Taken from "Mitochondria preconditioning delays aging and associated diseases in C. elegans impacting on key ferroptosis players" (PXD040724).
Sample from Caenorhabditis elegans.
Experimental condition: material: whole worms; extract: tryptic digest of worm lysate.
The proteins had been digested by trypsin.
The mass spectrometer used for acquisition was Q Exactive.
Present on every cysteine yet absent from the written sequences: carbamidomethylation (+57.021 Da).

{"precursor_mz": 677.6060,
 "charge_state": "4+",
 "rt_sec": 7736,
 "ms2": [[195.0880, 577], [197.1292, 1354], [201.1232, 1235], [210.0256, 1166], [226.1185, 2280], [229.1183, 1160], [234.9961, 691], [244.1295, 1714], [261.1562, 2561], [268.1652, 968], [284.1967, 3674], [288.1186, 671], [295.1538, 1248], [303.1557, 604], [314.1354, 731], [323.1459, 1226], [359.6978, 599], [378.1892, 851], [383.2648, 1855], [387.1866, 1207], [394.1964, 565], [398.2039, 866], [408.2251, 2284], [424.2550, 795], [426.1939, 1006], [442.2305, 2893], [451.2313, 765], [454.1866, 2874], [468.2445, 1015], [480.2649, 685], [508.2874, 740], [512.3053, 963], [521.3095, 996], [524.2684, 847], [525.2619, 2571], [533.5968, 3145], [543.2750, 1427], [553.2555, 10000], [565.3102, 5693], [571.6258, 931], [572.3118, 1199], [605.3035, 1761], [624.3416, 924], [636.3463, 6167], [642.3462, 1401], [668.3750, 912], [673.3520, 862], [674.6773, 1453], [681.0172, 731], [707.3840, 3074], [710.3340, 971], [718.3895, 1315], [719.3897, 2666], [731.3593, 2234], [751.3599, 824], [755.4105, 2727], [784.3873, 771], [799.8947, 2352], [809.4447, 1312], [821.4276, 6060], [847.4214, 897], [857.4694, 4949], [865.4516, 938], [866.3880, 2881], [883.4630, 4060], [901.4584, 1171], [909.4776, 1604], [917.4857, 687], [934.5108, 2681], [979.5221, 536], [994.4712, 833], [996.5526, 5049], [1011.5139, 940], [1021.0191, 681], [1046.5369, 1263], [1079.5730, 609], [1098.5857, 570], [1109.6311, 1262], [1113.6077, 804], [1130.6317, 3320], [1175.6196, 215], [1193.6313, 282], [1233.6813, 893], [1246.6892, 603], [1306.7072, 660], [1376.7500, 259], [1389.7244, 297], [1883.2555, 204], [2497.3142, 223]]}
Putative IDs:
1. GAGHMVPTDKPAVAEHIIQSFLFNK | 99%
Modified residues: none
Chemical formula: C123H191N33O34S
Precursor mass error: -0.1 ppm
Intensity explained: 50%
Backbone bonds with an ion: 15 of 24
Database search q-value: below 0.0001
Protein: Serine carboxypeptidase ctsa-1.2 (ctsa-1.2, P52715)
Labelled peaks:
553.2555,b6
996.5526,y8
857.4694,y15 2+
883.4630,y7
533.5968,b16 3+
442.2305,y7 2+
866.3880,b9
454.1866,b5
755.4105,y6
525.2619,a6
261.1562,y2
799.8947,b16 2+
408.2251,y3
731.3593,b15 2+
605.3035,int. PAVAEH
244.1295,y2-NH3
197.1292,int. VP
1109.6311,y9
295.1538,a4
323.1459,b4
468.2445,int. PAVAE
426.1939,a5
521.3095,y4
268.1652,int. PAV
1011.5139,b20-H2O 2+
865.4516,y7-H2O
668.3750,y5
847.4214,b17-H2O 2+
673.3520,prec-NH3 4+
994.4712,b10
751.3599,b8
451.2313,int. AEHI
314.1354,int. PTD
1246.6892,y10
195.0880,int. GH
979.5221,y8-NH3
Probably mixed in: VTADVGVTSAPVINAAGVFSR/3 at m/z 677.70, with b2 201.1232, b4 387.1866, y4 508.2874, b6 543.2750, y5 565.3102, y6 636.3463, b7 642.3462, y7 707.3840, y8 821.4276, b10 901.4584, y9 934.5108, y11 1130.6317